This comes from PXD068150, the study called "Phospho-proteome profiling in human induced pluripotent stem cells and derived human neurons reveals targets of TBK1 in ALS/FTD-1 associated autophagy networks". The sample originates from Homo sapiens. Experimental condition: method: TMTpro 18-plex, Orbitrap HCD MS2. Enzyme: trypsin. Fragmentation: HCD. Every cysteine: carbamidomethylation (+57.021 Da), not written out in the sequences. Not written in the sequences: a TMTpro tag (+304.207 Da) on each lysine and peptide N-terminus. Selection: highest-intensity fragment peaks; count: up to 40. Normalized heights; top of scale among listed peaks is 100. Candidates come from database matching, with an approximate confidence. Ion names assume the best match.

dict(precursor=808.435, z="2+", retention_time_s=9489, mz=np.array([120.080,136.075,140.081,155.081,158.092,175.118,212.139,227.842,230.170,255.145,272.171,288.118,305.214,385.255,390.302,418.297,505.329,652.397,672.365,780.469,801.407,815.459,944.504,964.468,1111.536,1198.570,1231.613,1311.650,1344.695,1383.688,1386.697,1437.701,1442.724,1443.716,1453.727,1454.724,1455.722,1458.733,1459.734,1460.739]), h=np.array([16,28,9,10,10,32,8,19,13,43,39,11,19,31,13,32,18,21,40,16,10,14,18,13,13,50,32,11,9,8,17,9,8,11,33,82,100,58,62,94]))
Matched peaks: {"y1": 175.118, "y2": 272.171, "y3": 385.255, "y6": 672.365, "y7": 801.407, "y8": 964.468, "y9": 1111.536, "y10": 1198.570, "b1": 418.297, "b2": 505.329, "b3": 652.397, "b4": 815.459, "b5": 944.504, "b8": 1231.613, "b9": 1344.695, "y1-NH3": 158.092, "y2-NH3": 255.145, "a1": 390.302, "int. ETG": 288.118, "imm(F)": 120.080, "imm(Y)": 136.075, "intact tag": 305.214}
Putative peptide: LSFYETGEIPR 99%
Elemental formula: C68[13C]7H115N15[15N]2O22 | Theoretical neutral mass: 1614.8578 Da | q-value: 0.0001 | Protein match: Nucleolar protein 56 (NOP56, O00567) | Order taken from the database: T6-E8